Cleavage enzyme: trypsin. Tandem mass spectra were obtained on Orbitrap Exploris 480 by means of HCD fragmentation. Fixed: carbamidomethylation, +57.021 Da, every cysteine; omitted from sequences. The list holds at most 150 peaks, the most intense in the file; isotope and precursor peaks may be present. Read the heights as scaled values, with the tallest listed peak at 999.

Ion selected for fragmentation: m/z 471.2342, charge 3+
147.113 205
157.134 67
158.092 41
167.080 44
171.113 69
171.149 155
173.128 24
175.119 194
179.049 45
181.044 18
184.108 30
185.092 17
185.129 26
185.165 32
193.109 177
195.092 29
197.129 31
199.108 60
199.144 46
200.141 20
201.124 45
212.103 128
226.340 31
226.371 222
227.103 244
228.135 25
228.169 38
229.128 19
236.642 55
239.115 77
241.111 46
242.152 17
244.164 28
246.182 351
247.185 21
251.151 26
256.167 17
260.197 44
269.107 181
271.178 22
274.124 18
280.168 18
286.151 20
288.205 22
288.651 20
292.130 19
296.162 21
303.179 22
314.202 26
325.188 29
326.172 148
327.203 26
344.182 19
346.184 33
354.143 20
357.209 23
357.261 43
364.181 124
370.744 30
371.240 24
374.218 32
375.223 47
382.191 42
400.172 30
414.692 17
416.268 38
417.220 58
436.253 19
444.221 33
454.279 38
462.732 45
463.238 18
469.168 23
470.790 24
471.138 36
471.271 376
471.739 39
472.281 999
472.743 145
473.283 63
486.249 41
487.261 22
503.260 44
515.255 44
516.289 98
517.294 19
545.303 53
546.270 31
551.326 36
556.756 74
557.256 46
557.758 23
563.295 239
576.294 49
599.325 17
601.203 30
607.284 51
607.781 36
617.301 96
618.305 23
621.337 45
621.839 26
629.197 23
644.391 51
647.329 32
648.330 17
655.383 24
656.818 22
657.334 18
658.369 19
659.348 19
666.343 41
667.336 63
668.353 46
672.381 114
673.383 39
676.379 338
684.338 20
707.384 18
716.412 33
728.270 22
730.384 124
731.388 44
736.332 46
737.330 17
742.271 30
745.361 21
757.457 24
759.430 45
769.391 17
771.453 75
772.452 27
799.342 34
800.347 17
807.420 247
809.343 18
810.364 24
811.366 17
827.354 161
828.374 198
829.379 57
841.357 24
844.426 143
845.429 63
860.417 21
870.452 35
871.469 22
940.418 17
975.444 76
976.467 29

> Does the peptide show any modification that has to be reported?
None to report.

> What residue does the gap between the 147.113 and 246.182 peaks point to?
Measured gap 99.069 versus residue mass 99.068: a match to valine (V).

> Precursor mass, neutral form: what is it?
Multiplying (m/z − 1.00728) by 3 gives a neutral mass of 1410.681 Da.

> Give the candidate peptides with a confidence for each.
#1 VVTHDDCIPEVK: confident, 99%

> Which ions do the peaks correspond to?
246.182 y2; 147.113 y1; 171.149 a2; 975.444 y8; 556.756 y9(2+); 236.642 y4(2+); 607.284 y10(2+); 375.223 y3; 557.256 y9(2+) 13C; 199.144 b2; 228.169 y2-18; 607.781 y10(2+) 13C; 557.758 y9(2+) 13C2; 656.818 y11(2+); 247.185 y2 13C; 860.417 y7; 940.418 b8

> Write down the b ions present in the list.
b2 and b8.

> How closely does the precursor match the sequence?
The calculated m/z equals 471.2344; accordingly, the error equals -0.4 ppm.

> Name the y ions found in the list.
y1, y2, y3, y4, y7, y8, y9, y10 and y11.

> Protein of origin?
Inositol 1,4,5-trisphosphate-gated calcium channel ITPR2 (ITPR2, Q14571), residues 1409 to 1420.